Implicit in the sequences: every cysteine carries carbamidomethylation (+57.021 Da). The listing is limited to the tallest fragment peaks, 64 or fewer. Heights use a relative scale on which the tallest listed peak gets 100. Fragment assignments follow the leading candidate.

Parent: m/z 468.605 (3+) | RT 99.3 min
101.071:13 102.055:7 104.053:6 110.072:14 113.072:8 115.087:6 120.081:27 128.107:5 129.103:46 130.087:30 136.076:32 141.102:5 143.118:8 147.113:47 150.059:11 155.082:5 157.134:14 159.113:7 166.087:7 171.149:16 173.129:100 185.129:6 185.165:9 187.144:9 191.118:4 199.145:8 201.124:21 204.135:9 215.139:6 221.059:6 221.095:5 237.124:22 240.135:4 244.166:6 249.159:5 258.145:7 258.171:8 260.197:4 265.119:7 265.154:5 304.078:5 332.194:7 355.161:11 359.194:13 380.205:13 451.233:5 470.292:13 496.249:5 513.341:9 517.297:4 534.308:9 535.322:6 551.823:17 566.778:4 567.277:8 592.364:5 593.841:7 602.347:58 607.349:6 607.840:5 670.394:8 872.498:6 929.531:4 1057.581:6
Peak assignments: {"a2": 173.129, "y10(2+)": 602.347, "y1": 147.113, "y1-18": 129.103, "Y immonium": 136.076, "y1-17": 130.087, "int TY-28": 237.124, "b2": 201.124, "y9(2+)": 551.823, "y8(2+)": 470.292, "Q immonium": 101.071, "int TYLR": 534.308, "int LT-28": 187.144, "y6": 670.394, "int TY": 265.119, "y3": 332.194, "y2-17": 258.145, "int LT": 215.139}
Likeliest peptide: SLTYLRPLQGQK
Chance of being right: 0.99
PTMs: none
Matched intensity: 56%
Protein match: NBAS subunit of NRZ tethering complex (NBAS, A2RRP1)
Protein positions: 1441-1452
Species: Homo sapiens
Measured neutral mass: 1402.793 Da
Residues the ladder does not order: S1-L2, L5-R6, P7-Q9, G10-Q11

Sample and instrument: Species of origin: Homo sapiens. Experimental condition: method: Q Exactive, LC-MS/MS. Protease: trypsin. Fragmentation was done with HCD.